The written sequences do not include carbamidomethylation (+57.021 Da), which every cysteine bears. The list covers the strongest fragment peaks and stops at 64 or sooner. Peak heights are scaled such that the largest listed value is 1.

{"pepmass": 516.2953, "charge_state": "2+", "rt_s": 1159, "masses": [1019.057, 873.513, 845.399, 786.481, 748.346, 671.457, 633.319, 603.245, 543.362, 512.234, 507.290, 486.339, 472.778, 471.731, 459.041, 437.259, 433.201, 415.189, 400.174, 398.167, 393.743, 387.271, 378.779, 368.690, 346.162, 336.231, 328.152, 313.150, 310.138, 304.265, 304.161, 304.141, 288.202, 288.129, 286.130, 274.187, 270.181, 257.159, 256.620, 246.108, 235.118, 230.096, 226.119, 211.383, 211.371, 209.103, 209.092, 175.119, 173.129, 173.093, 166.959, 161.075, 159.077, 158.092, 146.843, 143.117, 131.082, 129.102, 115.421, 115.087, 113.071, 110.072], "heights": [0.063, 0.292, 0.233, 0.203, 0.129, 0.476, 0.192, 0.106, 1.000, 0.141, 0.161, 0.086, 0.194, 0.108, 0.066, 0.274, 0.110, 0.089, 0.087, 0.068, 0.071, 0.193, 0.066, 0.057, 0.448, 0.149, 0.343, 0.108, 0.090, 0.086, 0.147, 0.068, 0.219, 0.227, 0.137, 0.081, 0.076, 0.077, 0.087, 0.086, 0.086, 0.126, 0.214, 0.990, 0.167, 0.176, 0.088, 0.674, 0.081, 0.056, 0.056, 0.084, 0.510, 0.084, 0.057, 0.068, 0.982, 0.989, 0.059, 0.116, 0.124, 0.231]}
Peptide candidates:
1) SASDKGVLVR	99%
Modified residues: none
Molecular formula: C43H78N14O15
Calculated monoisotopic mass: 1030.5771 Da
Precursor mass error: -1.0 ppm
Matched intensity: 44%
Observed mass: 1030.576 Da
What each peak is:
| m/z | ion |
|---|---|
| 131.08 | a2 |
| 158.09 | y1-NH3 |
| 159.08 | b2 |
| 175.12 | y1 |
| 246.11 | b3 |
| 257.16 | y2-NH3 |
| 270.18 | internal GVL |
| 274.19 | y2 |
| 336.23 | y6²⁺ |
| 387.27 | y3 |
| 393.74 | y7²⁺ |
| 437.26 | y8²⁺ |
| 472.78 | y9²⁺ |
| 486.34 | y4 |
| 507.29 | p-H2O²⁺ |
| 543.36 | y5 |
| 671.46 | y6 |
| 786.48 | y7 |
| 873.51 | y8 |
Apparently also in the isolation window: AHHPCPPDSIEER/3 at m/z 515.57, with b2 209.10, y2 304.16, b3 346.16, y3 433.20, b5 603.25, y5 633.32, y6 748.35, y7 845.40

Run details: Organism of origin: Macrostomum lignano. Conditions of this sample: strain: DV1. The peptides come from proteins digested with trypsin. Measured on Q Exactive (HCD).